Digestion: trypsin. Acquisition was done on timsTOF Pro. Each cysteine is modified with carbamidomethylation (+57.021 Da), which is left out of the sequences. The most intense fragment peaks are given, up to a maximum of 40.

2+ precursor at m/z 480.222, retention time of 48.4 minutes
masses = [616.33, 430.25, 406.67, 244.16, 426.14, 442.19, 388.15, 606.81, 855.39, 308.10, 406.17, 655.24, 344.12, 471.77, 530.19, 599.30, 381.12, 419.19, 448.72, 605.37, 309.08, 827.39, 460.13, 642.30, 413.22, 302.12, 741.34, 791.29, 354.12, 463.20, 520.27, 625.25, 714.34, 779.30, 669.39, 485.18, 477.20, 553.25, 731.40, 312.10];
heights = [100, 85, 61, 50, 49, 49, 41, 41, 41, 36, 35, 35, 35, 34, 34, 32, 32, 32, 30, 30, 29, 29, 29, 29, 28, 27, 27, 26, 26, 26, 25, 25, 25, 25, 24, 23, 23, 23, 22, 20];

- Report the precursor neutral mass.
  Computed: 958.429 Da. Method: (m/z − 1.00728) × 2.

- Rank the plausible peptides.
  NNDWWPK (prob. 90%)

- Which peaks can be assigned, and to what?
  {"244.16": "y2+", "430.25": "y3+", "616.33": "y4+", "344.12": "b3+", "530.19": "b4+", "413.22": "y3-NH3+", "599.30": "y4-NH3+", "714.34": "y5-NH3+", "827.39": "y6-H2O+"}

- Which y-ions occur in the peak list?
  y2, y3 and y4.

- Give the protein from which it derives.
  Catalase-peroxidase (katG, A5FD11), residues 28 to 34.

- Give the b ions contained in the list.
  b3 and b4.